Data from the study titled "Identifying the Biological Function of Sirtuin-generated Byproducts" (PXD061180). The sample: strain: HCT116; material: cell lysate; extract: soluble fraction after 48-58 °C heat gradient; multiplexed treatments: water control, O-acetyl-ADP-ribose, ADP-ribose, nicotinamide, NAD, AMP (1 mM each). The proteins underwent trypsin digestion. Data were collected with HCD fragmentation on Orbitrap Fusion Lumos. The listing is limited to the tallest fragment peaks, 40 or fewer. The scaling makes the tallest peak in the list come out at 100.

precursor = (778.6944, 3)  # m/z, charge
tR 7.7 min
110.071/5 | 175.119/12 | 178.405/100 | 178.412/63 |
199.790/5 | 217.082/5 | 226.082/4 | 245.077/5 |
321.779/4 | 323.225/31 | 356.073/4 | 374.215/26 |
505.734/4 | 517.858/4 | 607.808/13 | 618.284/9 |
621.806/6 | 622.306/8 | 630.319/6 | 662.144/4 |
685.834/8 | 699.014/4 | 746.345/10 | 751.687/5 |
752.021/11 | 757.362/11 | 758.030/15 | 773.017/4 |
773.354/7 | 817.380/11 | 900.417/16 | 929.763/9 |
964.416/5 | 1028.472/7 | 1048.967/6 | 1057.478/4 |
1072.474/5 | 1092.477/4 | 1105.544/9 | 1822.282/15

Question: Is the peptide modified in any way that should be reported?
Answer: Yes. The peptide carries the following: a TMTpro tag on the N-terminus and oxidation on M10.

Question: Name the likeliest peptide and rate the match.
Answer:
* (tmtpro)-DENQSINHQM(ox)AQEDAQR (prob. 0.99)

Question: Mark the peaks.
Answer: 110.071 (immonium H), 175.119 (y1), 374.215 (y3), 618.284 (y5), 621.806 (b8^2), 622.306 (b8^2 iso1), 685.834 (b9^2), 746.345 (y6), 757.362 (precursor-CH4SO^3), 773.017 (precursor-NH3^3), 773.354 (precursor-NH3^3 iso1), 817.380 (y7), 900.417 (y8-CH4SO), 964.416 (y8), 1028.472 (y9-CH4SO), 1092.477 (y9), 1105.544 (b7)

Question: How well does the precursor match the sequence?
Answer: The theoretical value, m/z 778.6948, yields a relative error of -0.6 ppm.

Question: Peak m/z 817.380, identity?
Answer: m/z 817.380: y7, the last 7 residues (AQEDAQR), charge 1+.

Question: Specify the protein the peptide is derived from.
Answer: Annexin A7 (ANXA7, P20073), residues 332 to 348.

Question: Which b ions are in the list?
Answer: b7, b8 and b9.